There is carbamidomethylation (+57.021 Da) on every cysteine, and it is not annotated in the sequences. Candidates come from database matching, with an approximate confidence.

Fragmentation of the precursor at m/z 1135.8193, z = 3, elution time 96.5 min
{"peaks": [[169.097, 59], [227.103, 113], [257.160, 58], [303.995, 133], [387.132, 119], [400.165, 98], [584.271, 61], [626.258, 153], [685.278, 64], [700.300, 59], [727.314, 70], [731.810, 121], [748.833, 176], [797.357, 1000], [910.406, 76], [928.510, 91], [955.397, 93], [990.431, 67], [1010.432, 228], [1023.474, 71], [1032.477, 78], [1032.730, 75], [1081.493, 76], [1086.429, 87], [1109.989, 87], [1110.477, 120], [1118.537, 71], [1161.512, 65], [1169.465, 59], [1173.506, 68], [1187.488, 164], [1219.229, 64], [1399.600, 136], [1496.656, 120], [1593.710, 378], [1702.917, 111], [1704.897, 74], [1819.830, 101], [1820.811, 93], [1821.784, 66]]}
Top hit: CEYLM[+15.9949]ELMTPAACPEPPPEYPVEGDHDEL
P(correct): 80%
Not ruled out: CEYLMELM[+15.9949]TPAACPEPPPEYPVEGDHDEL 5%
Protein: Glucosidase 2 subunit beta (PRKCSH, Q28034)
Position in protein: 505-533
Organism: Bos taurus
Neutral mass: 3404.436 Da
Identified fragments for the leading candidate: 685.278 [y6]; 1010.432 [y9]; 1173.506 [y10]; 1399.600 [y12]; 700.300 [y12^2]; 1496.656 [y13]; 748.833 [y13^2]; 1593.710 [y14]; 797.357 [y14^2]; 1819.830 [y16]; 910.406 [y16^2]; 990.431 [y17^2]; 1109.989 [y20^2]; 955.397 [b7]; 1086.429 [b8]; 1187.488 [b9]; 1169.465 [b9-H2O]; 169.097 [int(PA)]; 227.103 [int(PE)]; 387.132 [int(CPE)]; 400.165 [int(PAAC)]; 584.271 [int(PPPEY)]; 626.258 [int(PAACPE)]

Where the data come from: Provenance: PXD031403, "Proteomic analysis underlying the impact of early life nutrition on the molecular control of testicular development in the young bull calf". Species: Bos taurus. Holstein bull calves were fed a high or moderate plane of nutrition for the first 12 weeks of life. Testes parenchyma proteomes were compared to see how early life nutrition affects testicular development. Sample details: material: testes parenchyma. Protein digestion was performed with trypsin. Fragmentation was carried out by HCD, with Q Exactive as the instrument.